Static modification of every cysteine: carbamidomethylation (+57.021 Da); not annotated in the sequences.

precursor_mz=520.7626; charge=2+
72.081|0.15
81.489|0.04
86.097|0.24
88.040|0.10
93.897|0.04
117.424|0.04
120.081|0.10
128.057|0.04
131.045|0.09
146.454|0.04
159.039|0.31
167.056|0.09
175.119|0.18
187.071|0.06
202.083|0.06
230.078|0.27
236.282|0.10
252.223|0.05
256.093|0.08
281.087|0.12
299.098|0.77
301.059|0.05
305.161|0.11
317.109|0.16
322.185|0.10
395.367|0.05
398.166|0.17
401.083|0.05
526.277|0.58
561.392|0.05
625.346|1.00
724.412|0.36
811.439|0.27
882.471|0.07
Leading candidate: [Carbamyl]-DASVVGFFR (0.90)
Modifications: carbamylation on the N-terminus; Molecular formula: C47H69N13O14; Precursor mass error: +1.9 ppm; Backbone bonds with an ion: 7 of 8; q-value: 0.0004; Residues the ladder does not order: G6-F7
Ions assigned:
72.081|0.15 [immonium V]
81.489|0.04 [unknown]
86.097|0.24 [unknown]
88.040|0.10 [immonium D]
93.897|0.04 [unknown]
117.424|0.04 [unknown]
120.081|0.10 [immonium F]
128.057|0.04 [unknown]
131.045|0.09 [a_1]
146.454|0.04 [unknown]
159.039|0.31 [b_1]
167.056|0.09 [unknown]
175.119|0.18 [y_1]
187.071|0.06 [unknown]
202.083|0.06 [a_2]
230.078|0.27 [b_2]
236.282|0.10 [unknown]
252.223|0.05 [unknown]
256.093|0.08 [unknown]
281.087|0.12 [unknown]
299.098|0.77 [b_3-H2O]
301.059|0.05 [unknown]
305.161|0.11 [y_2-NH3]
317.109|0.16 [b_3]
322.185|0.10 [y_2]
395.367|0.05 [unknown]
398.166|0.17 [b_4-H2O]
401.083|0.05 [unknown]
526.277|0.58 [y_4]
561.392|0.05 [unknown]
625.346|1.00 [y_5]
724.412|0.36 [y_6]
811.439|0.27 [y_7]
882.471|0.07 [y_8]

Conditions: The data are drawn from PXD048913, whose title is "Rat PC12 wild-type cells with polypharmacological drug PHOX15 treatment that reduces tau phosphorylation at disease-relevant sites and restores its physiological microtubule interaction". Derived from Rattus norvegicus. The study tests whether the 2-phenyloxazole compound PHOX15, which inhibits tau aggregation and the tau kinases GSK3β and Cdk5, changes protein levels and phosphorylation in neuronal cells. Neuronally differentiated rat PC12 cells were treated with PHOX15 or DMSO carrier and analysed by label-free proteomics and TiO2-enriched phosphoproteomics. Digestion protease: trypsin. Analysis was carried out on Q Exactive.